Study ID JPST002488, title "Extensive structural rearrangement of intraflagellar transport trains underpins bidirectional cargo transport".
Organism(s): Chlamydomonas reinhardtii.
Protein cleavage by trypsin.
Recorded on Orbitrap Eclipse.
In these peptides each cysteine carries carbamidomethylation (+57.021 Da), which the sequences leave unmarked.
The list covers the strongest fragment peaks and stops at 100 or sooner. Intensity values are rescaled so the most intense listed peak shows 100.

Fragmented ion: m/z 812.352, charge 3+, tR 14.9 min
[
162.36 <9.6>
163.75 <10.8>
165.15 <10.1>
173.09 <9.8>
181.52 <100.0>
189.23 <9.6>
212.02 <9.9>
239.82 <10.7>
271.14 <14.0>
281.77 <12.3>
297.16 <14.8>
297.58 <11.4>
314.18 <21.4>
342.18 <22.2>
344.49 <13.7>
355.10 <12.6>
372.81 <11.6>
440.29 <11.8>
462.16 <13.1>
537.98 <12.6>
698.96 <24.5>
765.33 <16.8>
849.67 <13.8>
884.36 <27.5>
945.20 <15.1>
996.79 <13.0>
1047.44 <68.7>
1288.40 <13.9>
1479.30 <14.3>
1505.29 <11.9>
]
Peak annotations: 884.36 is y15²⁺, 1047.44 is y19²⁺, 271.14 is b4, 342.18 is b5 +A, 314.18 is a5, 297.16 is APQ internal
Possible identities:
* AAAGAPSAAPQQQQHEEEGGDDDR (60%)
* another sequence or form (40%)
Neutral mass: 2434.034 Da